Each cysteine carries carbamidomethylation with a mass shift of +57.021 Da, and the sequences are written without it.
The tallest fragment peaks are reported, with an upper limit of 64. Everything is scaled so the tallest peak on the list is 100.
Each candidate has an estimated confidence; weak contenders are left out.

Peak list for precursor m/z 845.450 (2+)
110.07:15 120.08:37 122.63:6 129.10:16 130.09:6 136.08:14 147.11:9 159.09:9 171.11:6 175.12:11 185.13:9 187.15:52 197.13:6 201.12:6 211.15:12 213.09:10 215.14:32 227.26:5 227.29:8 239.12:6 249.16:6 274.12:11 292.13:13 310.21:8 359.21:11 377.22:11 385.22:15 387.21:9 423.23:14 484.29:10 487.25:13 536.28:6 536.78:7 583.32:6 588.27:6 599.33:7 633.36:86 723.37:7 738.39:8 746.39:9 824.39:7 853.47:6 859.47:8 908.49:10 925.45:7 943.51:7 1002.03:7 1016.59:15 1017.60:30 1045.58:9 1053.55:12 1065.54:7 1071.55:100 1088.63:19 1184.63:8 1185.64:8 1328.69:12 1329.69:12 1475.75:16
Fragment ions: y1 +K (147.11); y3 +HT (385.22); y4 +V (484.29); y5 +D (599.33); y6 +F (746.39); y7 +I (859.47); y9 +PD (1071.55); y9^2 (536.28); y10 +I (1184.63); y12 +GS (1328.69); y13 +F (1475.75); y13^2 (738.39); b2 +TI (215.14); y1-H2O (129.10); y1-NH3 (130.09); y9-H2O (1053.55); b2-H2O (197.13); a2 (187.15); int SI (201.12); int IP (211.15); int PD (213.09); int FGS (292.13); int PDIFD (588.27); imm. H (110.07); imm. F (120.08); y9^2+i (536.78); y10+i (1185.64); y12+i (1329.69)
What it could be:
1) TIFGSIPDIFDVHTK, probability 99%
Modifications: none
Chemical formula: C79H120N18O23
Explained intensity: 55%
Cleavages seen: 10 of 14
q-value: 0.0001
Source protein: Protein ECT2 (ECT2, Q9H8V3)
Protein positions: 500-514
Observed mass: 1688.885 Da
Order not shown by the fragments: T1-I2, G4-S5, P7-D8, H13-T14

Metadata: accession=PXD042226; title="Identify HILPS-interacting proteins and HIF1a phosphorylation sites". The sample was prepared from Homo sapiens. The sample: material: RNA pull-down eluate; treatment: bait: biotinylated sense HILPS RNA. Enzymatic digestion was performed using trypsin. For these measurements the instrument was Q Exactive and fragmentation was done by HCD.